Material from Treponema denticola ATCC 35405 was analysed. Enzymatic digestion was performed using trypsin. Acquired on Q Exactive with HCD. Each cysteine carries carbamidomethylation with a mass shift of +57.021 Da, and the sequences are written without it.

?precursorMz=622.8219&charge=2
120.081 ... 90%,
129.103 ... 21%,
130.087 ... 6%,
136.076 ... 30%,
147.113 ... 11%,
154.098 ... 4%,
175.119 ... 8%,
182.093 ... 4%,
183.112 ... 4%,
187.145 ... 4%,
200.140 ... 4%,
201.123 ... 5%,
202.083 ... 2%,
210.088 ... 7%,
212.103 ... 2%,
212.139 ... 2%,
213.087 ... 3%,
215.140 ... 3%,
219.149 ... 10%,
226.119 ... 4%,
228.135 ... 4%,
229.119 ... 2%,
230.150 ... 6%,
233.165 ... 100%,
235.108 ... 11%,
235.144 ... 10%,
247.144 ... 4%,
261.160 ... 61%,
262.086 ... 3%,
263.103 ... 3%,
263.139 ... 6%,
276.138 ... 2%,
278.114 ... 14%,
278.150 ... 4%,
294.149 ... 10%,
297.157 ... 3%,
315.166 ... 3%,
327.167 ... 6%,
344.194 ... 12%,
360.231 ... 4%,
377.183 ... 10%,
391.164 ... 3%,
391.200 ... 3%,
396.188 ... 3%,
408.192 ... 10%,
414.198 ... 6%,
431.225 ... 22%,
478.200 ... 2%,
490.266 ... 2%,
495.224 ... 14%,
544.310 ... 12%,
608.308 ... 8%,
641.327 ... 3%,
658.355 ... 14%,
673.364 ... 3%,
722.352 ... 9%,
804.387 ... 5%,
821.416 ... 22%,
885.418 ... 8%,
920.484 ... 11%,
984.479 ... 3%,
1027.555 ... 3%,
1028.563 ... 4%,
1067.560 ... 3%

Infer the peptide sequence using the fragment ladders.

Neutral mass 1243.629 Da (precursor m/z 622.8219, 2+).

Take water plus a proton (19.018) as the start and read the y series from the C-terminus:
y1 147.113: +128.095 = K
y2 294.149: +147.036 = M(+15.99)
y3 408.192: +114.043 = N
y4 495.224: +87.032 = S
y5 608.308: +113.084 = L/I
y6 722.352: +114.044 = N
y7 885.418: +163.066 = Y
y8 984.479: +99.061 = V
The whole peptide (MH+) lies 260.16 above the last y ion, matching possibly F + L/I (order not shown)

b ions, from the N-terminus, starting at a proton (1.007):
b2 261.160: +260.153 = possibly F + L/I (order not shown)
b3 360.231: +99.071 = V

Partial sequence: [260.153]VYNLSNM(ox)K. Mass does not tell L from I, so L stands for either.

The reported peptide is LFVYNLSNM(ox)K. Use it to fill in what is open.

LF accounts for the 260.153 gap (calc. 260.152).
Whole peptide: calculated 1243.627 Da, measured 1243.629.

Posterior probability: 99%
Labelled peaks:
y1: 147.11
y2: 294.15
y3: 408.19
y4: 495.22
y5: 608.31
y6: 722.35
y7: 885.42
y8: 984.48
b2: 261.16
b3: 360.23
y1-H2O: 129.10
y1-NH3: 130.09
y2-CH4SO: 230.15
y2-H2O: 276.14
y3-CH4SO: 344.19
y3-NH3: 391.16
y4-CH4SO: 431.23
y4-NH3: 478.20
y5-CH4SO: 544.31
y6-CH4SO: 658.36
y7-CH4SO: 821.42
y8-CH4SO: 920.48
y9-CH4SO: 1067.56
a2: 233.17
internal LS-H2O: 183.11
internal NL-CO: 200.14
internal LS: 201.12
internal SN: 202.08
internal FV-CO: 219.15
internal NL: 228.14
internal VY-CO: 235.14
internal FV: 247.14
internal NM(ox): 262.09
internal VY: 263.14
internal YN: 278.11
internal NLS-H2O: 297.16
internal NLS: 315.17
internal VYN: 377.18
internal YNL: 391.20
internal VYNL: 490.27
immonium F: 120.08
immonium Y: 136.08